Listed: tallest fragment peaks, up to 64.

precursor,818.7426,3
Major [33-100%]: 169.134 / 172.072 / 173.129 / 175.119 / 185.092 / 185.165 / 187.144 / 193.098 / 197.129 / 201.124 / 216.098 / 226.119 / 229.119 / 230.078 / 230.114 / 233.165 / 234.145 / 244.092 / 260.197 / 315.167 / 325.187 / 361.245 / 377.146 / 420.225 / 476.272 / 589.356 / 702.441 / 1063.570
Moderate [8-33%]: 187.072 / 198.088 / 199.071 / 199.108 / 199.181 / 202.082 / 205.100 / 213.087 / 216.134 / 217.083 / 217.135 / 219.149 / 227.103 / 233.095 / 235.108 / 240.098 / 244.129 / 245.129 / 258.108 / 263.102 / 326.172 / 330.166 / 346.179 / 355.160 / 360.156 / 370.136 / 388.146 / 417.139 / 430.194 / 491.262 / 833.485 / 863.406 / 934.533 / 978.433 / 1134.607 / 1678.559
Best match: GTNDFVTNVDKEAETMIIDTIK (0.90)
Precursor error: +2.6 ppm | Cleavages seen: 10 of 21 | Neutral mass: 2453.206 Da | Order not shown by the fragments: G1-D4, F5-E12, I21-K22
Annotation:
y2	260.197
y3	361.245
b4-H2O	370.136
b4	388.146
y4	476.272
y5	589.356
y6	702.441
y7	833.485
y8	934.533
y9	1063.570
y10	1134.607

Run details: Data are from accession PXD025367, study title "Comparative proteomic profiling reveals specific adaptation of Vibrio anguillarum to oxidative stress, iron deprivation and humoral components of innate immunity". The sample is from Vibrio anguillarum. Protein digestion was performed with trypsin. MS/MS on Q Exactive, fragmentation by HCD.